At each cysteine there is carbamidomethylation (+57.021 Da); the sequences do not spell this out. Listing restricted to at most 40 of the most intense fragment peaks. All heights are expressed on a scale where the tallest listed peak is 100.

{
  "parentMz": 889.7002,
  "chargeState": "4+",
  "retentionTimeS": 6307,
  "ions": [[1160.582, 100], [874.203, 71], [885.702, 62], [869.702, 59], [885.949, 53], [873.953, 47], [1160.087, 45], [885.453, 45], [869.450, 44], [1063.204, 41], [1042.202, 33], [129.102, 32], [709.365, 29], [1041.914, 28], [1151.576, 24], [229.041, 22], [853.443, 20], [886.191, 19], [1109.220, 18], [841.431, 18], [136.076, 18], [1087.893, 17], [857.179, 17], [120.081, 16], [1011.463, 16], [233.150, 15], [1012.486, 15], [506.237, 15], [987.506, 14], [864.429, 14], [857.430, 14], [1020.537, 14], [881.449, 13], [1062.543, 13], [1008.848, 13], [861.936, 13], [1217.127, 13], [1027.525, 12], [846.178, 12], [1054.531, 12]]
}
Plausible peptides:
- KLAM[+15.9949]QEFM[+15.9949]ILPVGAESFRDAMRLGAEVYHTL | 0.60
Neutral mass: 3554.772 Da
Matched peaks:
233.150: y2
1160.087: y21++
864.429: b7
1011.463: b8
506.237: b8++
881.449: y15-NH3++
1151.576: y21-NH3++
885.453: p-NH3++++
120.081: imm F
136.076: imm Y
885.702: p-NH3++++ iso1
885.949: p-NH3++++ iso2
1160.582: y21++ iso1

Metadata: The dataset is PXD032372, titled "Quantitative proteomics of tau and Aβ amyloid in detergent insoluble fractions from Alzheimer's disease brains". The origin of the sample is Homo sapiens. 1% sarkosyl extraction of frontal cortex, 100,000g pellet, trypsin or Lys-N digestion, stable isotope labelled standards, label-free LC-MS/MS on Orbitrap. Experimental condition: material: frontal cortex; clinical group: Alzheimer's disease. Digestion was done with Lys-N. Fragmentation by HCD; spectra measured on Orbitrap Eclipse.